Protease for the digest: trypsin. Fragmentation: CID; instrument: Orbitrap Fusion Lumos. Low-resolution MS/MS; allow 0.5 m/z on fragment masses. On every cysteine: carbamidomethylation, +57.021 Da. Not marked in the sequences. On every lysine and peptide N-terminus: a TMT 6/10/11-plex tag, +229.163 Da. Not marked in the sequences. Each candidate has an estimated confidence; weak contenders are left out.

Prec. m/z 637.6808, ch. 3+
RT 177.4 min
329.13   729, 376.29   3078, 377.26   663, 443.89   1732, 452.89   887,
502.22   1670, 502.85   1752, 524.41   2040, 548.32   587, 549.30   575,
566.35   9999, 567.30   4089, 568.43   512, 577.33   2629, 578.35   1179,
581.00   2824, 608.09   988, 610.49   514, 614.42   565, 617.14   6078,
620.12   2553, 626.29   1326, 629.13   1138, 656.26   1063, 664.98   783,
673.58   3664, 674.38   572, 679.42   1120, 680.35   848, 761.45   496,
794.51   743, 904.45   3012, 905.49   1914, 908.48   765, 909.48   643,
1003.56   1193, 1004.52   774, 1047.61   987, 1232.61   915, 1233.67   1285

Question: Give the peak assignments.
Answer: [(376.29, "y1 +K"), (566.35, "y2 +W[+3.9949]"), (679.42, "y3 +I"), (794.51, "y4 +D"), (908.48, "y5 +N"), (577.33, "b3 +EFA"), (674.38, "b4 +P"), (904.45, "b6 +TE"), (452.89, "b6++"), (1003.56, "b7 +V"), (502.22, "b7++"), (1232.61, "b9 +ND"), (617.14, "b9++"), (673.58, "b10++ +I"), (548.32, "y2-H2O"), (610.49, "y8-H2O++"), (443.89, "b6-H2O++"), (608.09, "b9-H2O++"), (377.26, "y1 M+1"), (567.30, "y2 M+1"), (578.35, "b3 M+1"), (905.49, "b6 M+1"), (1004.52, "b7 M+1")]

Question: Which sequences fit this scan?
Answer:
  EFAPTEVNDIW[+3.9949]K, probability 90%